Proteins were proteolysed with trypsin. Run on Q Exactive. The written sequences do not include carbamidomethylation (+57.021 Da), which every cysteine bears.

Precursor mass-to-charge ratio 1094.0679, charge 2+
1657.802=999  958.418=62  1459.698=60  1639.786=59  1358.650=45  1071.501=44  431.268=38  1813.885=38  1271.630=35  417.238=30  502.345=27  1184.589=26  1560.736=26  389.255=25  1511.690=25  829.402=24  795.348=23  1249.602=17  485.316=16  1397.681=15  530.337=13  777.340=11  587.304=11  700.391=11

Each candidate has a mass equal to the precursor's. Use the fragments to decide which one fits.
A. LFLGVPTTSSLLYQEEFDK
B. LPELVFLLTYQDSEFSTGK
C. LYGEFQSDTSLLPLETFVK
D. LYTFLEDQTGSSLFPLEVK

Answer: A (LFLGVPTTSSLLYQEEFDK). Matched b and y fragment ions: 13 for A, 0 for B, 0 for C and 0 for D.

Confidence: 0.99
Peaks accounted for:
mz,ion
795.348,y6
958.418,y7
1071.501,y8
1184.589,y9
1271.630,y10
1358.650,y11
1459.698,y12
1560.736,y13
1657.802,y14
829.402,y14++
1813.885,y16
431.268,b4
530.337,b5
777.340,y6-H2O
1639.786,y14-H2O
587.304,internal PTTSSL